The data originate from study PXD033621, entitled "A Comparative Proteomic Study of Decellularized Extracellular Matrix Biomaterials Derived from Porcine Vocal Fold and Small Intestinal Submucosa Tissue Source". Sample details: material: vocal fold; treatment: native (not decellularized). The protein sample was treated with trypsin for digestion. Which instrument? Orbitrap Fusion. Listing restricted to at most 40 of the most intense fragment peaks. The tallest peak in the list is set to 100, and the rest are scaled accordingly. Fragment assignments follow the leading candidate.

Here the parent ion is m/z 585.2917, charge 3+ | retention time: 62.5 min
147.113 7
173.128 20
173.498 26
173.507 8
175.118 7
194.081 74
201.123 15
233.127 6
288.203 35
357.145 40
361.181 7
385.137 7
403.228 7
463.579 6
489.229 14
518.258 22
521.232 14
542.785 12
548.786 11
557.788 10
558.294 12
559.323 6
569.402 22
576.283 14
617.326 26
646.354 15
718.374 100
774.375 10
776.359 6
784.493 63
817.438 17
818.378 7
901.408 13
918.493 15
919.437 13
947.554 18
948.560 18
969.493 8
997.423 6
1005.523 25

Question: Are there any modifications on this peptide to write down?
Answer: None.

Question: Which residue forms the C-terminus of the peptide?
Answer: Arginine [R].

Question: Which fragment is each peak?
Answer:
- y1 +R, 175.118
- y2 +I, 288.203
- y3 +D, 403.228
- y4 +D, 518.258
- y5 +V, 617.326
- y6 +T, 718.374
- y7 +V, 817.438
- y8 +T, 918.493
- y9 +S, 1005.523
- b2 +IS, 201.123
- b5 +SSN, 489.229
- y10-NH3++, 576.283
- b8-H2O, 818.378
- a2, 173.128

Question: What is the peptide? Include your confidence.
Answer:
  ISSSNPYSTVTVDDIR [confident]

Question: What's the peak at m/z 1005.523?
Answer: The ion observed at m/z 1005.523 is y9. It represents the last 9 residues (STVTVDDIR), charge 1+.

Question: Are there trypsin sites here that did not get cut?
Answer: The peptide contains none.

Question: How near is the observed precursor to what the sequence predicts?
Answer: The calculated m/z comes out at 585.2916, for an error of +0.1 ppm.